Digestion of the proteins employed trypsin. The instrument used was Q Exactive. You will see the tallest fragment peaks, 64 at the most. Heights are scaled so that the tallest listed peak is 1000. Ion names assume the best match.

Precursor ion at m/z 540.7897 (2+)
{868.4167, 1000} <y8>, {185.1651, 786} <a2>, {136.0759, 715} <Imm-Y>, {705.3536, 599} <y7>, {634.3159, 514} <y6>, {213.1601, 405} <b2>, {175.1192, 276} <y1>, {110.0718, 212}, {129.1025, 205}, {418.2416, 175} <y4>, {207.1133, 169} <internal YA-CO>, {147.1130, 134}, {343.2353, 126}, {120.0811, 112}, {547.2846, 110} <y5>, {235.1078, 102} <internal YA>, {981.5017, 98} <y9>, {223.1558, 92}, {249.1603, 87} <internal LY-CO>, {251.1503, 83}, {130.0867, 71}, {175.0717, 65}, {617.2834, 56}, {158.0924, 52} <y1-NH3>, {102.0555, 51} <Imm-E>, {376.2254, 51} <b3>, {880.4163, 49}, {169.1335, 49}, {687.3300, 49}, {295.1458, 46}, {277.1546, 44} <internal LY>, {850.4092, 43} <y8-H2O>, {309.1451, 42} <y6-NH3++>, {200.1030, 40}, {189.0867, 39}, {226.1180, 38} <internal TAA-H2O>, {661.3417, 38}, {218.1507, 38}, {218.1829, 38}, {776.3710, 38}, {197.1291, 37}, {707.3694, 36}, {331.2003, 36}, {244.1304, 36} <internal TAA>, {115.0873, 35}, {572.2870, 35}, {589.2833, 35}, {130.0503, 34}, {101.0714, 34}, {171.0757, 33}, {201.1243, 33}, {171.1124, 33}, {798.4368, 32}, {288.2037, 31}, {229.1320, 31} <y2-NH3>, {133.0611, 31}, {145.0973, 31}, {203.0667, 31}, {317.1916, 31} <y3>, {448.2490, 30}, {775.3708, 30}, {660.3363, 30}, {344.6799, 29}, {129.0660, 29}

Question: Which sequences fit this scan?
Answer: VLYASETAAR [high, 99%]

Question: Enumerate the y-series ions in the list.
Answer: y1, y3, y4, y5, y6, y7, y8 and y9.

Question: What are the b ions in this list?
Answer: b2 and b3.

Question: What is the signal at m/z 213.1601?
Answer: m/z 213.1601 is due to b2, that is, the first 2 residues (VL), charge 1+.